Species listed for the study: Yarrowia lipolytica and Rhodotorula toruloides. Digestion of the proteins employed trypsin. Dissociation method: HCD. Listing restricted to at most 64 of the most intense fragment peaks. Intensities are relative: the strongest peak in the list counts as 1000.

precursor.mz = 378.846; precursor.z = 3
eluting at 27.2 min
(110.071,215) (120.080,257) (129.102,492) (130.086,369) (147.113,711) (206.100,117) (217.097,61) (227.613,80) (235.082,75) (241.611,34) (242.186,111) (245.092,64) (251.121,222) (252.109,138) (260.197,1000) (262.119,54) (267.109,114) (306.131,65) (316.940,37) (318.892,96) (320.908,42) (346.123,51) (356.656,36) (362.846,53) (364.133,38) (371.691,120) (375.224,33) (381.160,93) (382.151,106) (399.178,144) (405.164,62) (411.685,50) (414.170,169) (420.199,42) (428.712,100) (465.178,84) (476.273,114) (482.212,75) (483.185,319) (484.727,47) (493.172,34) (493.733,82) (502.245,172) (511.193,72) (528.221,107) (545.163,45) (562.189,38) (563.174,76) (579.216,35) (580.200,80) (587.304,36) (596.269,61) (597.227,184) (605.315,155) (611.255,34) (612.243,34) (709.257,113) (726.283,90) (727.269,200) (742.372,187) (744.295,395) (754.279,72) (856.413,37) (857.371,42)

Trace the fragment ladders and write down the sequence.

For precursor m/z 378.846 and charge 3+: neutral mass 1133.516 Da.

y ladder as read from the C-terminus, with water plus a proton (19.018) as the base:
y1 147.113: +128.095 = K
y2 260.197: +113.084 = L/I
y3 375.224: +115.027 = D
y4 476.273: +101.049 = T
y5 605.315: +129.042 = E
y6 742.372: +137.057 = H
y7 856.413: +114.041 = N
How far from the last y ion to MH+? 278.11 = possibly F + M (order not shown)

Together the steps give (278.11 Da)NHETDLK, with each open stretch written as its mass. Read L as L or I.

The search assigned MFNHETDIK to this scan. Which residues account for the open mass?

MF accounts for the 278.11 gap (calc. 278.109).
Calculated mass 1133.518 Da; observed 1133.516 Da.

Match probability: 0.99
Ion assignments:
260.197  y2+
147.113  y1+
129.102  y1-H2O+
130.086  y1-NH3+
483.185  internal HETD
120.080  imm F
251.121  a2+
110.071  imm H
742.372  y6+
502.245  y8++
605.315  y5+
399.178  internal FNH
252.109  internal NH
371.691  y6++
476.273  y4+
267.109  internal HE
242.186  y2-H2O+
528.221  internal FNHE
428.712  y7++
493.733  y8-NH3++
262.119  internal FN
346.123  internal ETD
420.199  y7-NH3++
856.413  y7+
587.304  y5-H2O+
375.224  y3+